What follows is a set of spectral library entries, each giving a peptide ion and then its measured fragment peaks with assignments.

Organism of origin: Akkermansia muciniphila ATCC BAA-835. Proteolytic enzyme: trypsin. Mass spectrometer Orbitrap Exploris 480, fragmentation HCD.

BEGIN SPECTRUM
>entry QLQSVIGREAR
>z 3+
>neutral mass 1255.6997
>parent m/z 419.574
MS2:
101.071 = 14 "a1" | 104.053 = 11 | 110.071 = 16 | 120.081 = 20 |
129.066 = 4 | 129.102 = 16 | 130.086 = 5 | 141.066 = 3 |
147.113 = 8 | 175.119 = 28 "y1" | 177.102 = 25 | 196.145 = 13 |
197.128 = 28 | 205.096 = 6 | 214.155 = 10 "a2" | 217.133 = 3 |
224.139 = 7 "b2-H2O" | 225.122 = 7 "b2-NH3" | 242.151 = 4 "b2" | 245.129 = 3 |
246.155 = 13 "y2" | 294.664 = 13 "y5(2+)" | 312.171 = 3 | 333.190 = 7 |
341.230 = 4 | 342.695 = 3 "y6-NH3(2+)" | 351.206 = 19 "y6(2+)" | 353.181 = 5 "b3-NH3" |
374.215 = 12 | 383.221 = 3 | 385.211 = 6 | 387.226 = 9 |
389.697 = 3 | 400.740 = 11 "y7(2+)" | 402.216 = 9 | 407.557 = 3 |
407.893 = 6 | 413.225 = 5 | 413.569 = 100 "prec-H2O(3+)" | 422.206 = 3 |
444.256 = 66 "y8(2+)" | 454.313 = 4 | 490.771 = 7 | 499.280 = 7 "y9-H2O(2+)" |
499.773 = 41 "y9-NH3(2+)" | 502.284 = 3 | 503.257 = 25 | 508.286 = 72 "y9(2+)" |
508.383 = 3 | 512.247 = 5 | 513.258 = 4 | 531.804 = 10 |
563.797 = 7 | 564.299 = 12 | 564.828 = 15 "y10(2+)" | 571.293 = 10 "y5-NH3" |
571.822 = 3 | 580.337 = 10 | 620.342 = 4 | 632.358 = 4 |
634.297 = 38 | 642.356 = 4 | 684.380 = 8 "y6-NH3" | 770.420 = 6
END SPECTRUM
Assignment confidence: secure

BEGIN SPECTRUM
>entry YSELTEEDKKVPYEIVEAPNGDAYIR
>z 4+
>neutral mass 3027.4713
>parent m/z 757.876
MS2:
102.055 = 14 "immonium E" | 110.071 = 7 | 129.102 = 20 | 136.076 = 41 "immonium Y" |
157.133 = 11 | 175.119 = 13 "y1" | 185.129 = 8 | 212.103 = 17 "int(PN)" |
223.107 = 13 "a2" | 233.093 = 7 "b2-H2O" | 233.130 = 9 "int(PY-CO)" | 251.102 = 12 "b2" |
261.124 = 9 "int(PY)" | 288.202 = 8 "y2" | 362.134 = 15 "b3-H2O" | 367.124 = 7 |
380.145 = 15 "b3" | 384.151 = 7 "int(PNGD)" | 390.166 = 32 "int(PYE)" | 444.715 = 31 "y8-NH3(2+)" |
451.267 = 19 "y3" | 453.227 = 100 "y8(2+)" | 488.746 = 11 "y9(2+)" | 493.229 = 8 "b4" |
503.249 = 16 "int(PYEI)" | 522.304 = 41 "y4" | 602.318 = 9 "int(PYEIV)" | 609.304 = 6 |
637.332 = 18 "y5" | 659.373 = 7 | 694.352 = 55 "y6" | 731.357 = 9 "int(PYEIVE)" |
773.360 = 7 | 791.366 = 12 "y7-NH3" | 808.395 = 49 "y7" | 819.365 = 7 |
827.457 = 10 | 855.995 = 10 | 856.217 = 11 | 856.416 = 20 |
873.731 = 18 | 873.978 = 25 | 887.446 = 8 "y8-H2O" | 888.425 = 27 "y8-NH3" |
898.954 = 11 | 901.996 = 28 | 902.249 = 24 | 902.481 = 6 |
905.448 = 90 "y8" | 912.952 = 23 "b15(2+)" | 940.506 = 8 | 948.477 = 8 |
959.010 = 6 | 959.482 = 11 | 962.484 = 18 "b16(2+)" | 976.480 = 15 "y9" |
1013.501 = 8 | 1027.007 = 22 "b17(2+)" | 1062.528 = 19 "b18(2+)" | 1086.562 = 11 |
1087.521 = 7 "y10-H2O" | 1088.507 = 9 "y10-NH3" | 1105.528 = 12 "y10" | 1322.646 = 12 "b11"
END SPECTRUM
Assignment confidence: secure

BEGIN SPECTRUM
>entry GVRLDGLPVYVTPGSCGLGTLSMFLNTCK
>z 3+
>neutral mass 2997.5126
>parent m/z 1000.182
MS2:
101.071 = 11 | 120.081 = 16 "immonium F" | 129.102 = 41 "a2" | 136.076 = 76 "immonium Y" |
169.133 = 18 "int(PV-CO)" | 197.129 = 22 "int(PV)" | 201.124 = 13 "int(VT)" | 233.133 = 16 |
261.127 = 19 | 332.165 = 19 "int(LSM)" | 360.192 = 13 "int(PVY)" | 364.186 = 13 "int(YVT)" |
403.201 = 11 | 404.738 = 26 "b8(2+)" | 454.274 = 20 "b9(2+)" | 465.213 = 24 "y4" |
487.234 = 12 | 515.229 = 14 "int(PGSCGL)" | 521.806 = 13 | 535.805 = 47 "b10(2+)" |
541.317 = 16 "b5" | 560.304 = 11 | 578.297 = 19 "y5" | 585.341 = 15 "b11(2+)" |
635.864 = 29 "b12(2+)" | 711.416 = 68 "b7" | 725.369 = 22 "y6" | 855.909 = 19 "y17-H2O(2+)" |
856.408 = 36 "y7" | 864.911 = 89 "y17(2+)" | 907.538 = 100 "b9" | 915.436 = 27 "y18(2+)" |
933.485 = 11 | 935.497 = 19 | 943.435 = 46 "y8" | 944.458 = 25 |
963.028 = 20 | 963.503 = 15 "b20-NH3(2+)" | 967.525 = 11 | 992.518 = 13 |
994.500 = 14 "prec-NH3(3+)" | 1056.539 = 26 | 1070.596 = 76 "b10" | 1128.585 = 35 "b23-H2O(2+)" |
1141.664 = 14 | 1157.571 = 20 "y10" | 1169.666 = 52 "b11" | 1185.105 = 11 |
1214.593 = 67 "y11" | 1226.677 = 21 | 1242.696 = 23 | 1243.134 = 16 |
1243.683 = 17 | 1252.691 = 12 | 1253.700 = 14 "b12-NH3" | 1270.713 = 94 "b12" |
1299.177 = 11 | 1334.684 = 17 | 1370.720 = 13 | 1384.731 = 15 |
1407.748 = 12 | 1728.828 = 44 "y17" | 1729.803 = 42 | 1730.755 = 15
END SPECTRUM
Assignment confidence: secure